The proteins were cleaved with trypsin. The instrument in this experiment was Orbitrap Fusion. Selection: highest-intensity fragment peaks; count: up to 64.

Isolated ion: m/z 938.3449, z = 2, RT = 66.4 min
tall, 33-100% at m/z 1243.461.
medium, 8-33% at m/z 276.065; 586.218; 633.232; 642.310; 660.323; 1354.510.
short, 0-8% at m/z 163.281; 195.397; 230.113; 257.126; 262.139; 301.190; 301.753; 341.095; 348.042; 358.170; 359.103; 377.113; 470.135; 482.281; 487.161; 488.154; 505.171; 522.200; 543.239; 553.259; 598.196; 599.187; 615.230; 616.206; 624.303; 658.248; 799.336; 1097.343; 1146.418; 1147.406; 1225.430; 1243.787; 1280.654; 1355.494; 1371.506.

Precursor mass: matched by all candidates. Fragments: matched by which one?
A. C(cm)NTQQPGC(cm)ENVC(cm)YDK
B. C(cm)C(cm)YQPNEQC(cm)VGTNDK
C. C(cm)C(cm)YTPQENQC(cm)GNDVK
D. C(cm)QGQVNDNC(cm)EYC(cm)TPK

Option A: C(cm)NTQQPGC(cm)ENVC(cm)YDK.

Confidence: 0.99
Peak assignments: 1243.46 -> y10; 276.07 -> b2; 586.22 -> y4; 633.23 -> b5; 487.16 -> b4-H2O; 505.17 -> b4; 359.10 -> b3-H2O; 377.11 -> b3; 1146.42 -> y9; 658.25 -> internal PGC(cm)ENV; 616.21 -> b5-NH3; 358.17 -> internal TQQ; 799.34 -> y6; 257.13 -> internal QQ; 262.14 -> y2; 230.11 -> internal TQ